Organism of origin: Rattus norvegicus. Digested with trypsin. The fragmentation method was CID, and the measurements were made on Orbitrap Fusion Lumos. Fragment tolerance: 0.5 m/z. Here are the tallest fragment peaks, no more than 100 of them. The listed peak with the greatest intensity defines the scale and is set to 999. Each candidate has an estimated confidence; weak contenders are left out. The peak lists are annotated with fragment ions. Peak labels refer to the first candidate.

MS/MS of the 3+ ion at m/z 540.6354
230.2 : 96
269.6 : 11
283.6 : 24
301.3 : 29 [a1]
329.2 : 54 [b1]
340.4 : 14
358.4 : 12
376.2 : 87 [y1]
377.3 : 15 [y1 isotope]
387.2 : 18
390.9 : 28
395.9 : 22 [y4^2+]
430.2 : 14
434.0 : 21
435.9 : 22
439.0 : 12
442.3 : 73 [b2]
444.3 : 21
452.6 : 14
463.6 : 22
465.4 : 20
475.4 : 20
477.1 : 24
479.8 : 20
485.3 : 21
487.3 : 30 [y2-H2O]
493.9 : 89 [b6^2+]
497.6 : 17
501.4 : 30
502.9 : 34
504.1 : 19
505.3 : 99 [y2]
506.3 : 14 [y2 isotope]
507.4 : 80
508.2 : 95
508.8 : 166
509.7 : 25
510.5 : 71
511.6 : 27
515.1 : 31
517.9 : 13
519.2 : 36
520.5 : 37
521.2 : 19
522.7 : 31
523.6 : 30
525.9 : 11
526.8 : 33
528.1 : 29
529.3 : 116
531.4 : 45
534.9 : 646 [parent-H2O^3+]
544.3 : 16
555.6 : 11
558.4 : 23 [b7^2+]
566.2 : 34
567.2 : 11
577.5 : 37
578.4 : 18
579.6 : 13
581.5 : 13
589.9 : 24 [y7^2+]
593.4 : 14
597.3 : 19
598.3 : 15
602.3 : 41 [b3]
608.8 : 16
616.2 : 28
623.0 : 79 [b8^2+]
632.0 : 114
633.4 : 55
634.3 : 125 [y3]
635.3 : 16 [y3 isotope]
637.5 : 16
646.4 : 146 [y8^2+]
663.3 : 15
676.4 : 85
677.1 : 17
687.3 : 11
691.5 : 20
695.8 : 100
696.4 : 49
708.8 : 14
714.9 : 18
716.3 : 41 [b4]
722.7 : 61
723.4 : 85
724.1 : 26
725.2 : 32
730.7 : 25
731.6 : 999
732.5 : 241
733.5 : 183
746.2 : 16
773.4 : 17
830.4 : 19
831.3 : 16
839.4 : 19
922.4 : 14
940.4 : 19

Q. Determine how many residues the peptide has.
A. Length: 9 residues.

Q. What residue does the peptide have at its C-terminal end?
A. It is lysine (K).

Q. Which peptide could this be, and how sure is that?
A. (+229.16)-VLC(+57.02)NNREEK(+229.16) (99%)